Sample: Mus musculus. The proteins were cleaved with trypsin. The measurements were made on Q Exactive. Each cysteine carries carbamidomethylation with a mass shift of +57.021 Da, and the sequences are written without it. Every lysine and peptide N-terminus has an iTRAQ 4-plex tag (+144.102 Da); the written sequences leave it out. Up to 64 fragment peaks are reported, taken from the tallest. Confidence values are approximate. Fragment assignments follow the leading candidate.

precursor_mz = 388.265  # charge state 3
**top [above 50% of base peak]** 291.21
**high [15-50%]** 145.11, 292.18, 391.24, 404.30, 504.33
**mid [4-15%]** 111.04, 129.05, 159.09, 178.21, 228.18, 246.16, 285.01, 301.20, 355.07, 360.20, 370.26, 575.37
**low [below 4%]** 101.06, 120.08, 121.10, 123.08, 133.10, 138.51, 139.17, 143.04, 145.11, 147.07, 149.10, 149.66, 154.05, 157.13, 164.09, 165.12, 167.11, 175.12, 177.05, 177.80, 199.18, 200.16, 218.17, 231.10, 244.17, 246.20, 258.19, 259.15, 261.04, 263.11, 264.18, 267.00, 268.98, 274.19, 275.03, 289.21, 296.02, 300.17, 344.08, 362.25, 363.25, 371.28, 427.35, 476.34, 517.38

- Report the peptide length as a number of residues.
  8 residues.

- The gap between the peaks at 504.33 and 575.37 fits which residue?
  The interval measures 71.04 and matches alanine (A), residue mass 71.04.

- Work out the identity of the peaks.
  [(120.08, "immonium F"), (145.11, "cleaved tag"), (264.18, "a1"), (274.19, "y1-NH3"), (291.21, "y1"), (292.18, "b1"), (363.25, "a2"), (391.24, "b2"), (404.30, "y2"), (476.34, "a3"), (504.33, "b3"), (517.38, "y3"), (575.37, "b4")]

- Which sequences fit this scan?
  FVLAALLK
Est. probability: 0.99

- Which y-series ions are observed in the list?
  y1, y2 and y3.

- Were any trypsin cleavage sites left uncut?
  No site was missed.

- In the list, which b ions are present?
  b1, b2, b3 and b4.